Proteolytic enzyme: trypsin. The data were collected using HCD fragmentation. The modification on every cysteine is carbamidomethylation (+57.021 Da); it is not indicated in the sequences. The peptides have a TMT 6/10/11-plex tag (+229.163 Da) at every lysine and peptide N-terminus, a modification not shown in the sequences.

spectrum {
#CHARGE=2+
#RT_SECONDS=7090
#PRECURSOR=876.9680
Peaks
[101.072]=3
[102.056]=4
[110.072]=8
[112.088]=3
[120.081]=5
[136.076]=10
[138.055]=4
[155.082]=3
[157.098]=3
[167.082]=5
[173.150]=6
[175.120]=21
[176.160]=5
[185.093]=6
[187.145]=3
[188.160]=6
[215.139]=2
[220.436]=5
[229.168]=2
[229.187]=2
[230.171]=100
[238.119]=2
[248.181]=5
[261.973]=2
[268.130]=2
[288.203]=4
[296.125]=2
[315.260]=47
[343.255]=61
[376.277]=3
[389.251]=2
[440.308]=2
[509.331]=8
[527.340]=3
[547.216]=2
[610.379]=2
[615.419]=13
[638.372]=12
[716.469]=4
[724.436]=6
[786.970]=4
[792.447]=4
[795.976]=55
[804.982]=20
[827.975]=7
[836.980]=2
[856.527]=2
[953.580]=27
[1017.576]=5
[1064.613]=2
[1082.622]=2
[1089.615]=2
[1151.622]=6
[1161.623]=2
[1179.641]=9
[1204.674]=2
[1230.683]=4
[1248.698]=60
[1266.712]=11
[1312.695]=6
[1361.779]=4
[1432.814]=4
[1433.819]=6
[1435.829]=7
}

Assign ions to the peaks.
102.056 E immonium | 112.088 R-NH3 immonium | 175.120 y1 | 230.171 tag ion | 288.203 y2 | 315.260 a1 | 343.255 b1 | 389.251 y3 | 440.308 b2 | 509.331 b3-H3PO4 | 615.419 y5 | 638.372 b4-H3PO4 | 716.469 y6 | 792.447 b6-H3PO4 | 827.975 precursor-H3PO4²⁺ | 856.527 y8-CH4SO | 953.580 y9-CH4SO | 1017.576 y9 | 1082.622 y10-CH4SO | 1312.695 y12-H3PO4

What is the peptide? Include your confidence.
1) LPS(ph)EPGM(ox)TLLTIR	high

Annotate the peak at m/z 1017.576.
Ion y9 is the peak at m/z 1017.576: the last 9 residues (PGMTLLTIR), charge 1+.

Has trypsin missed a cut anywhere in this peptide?
The peptide contains none.

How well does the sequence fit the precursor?
The calculated m/z equals 876.9621; accordingly, the error equals +6.8 ppm.

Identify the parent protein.
Axin interactor, dorsalization-associated protein (Aida, Q8C4Q6), residues 159 to 171.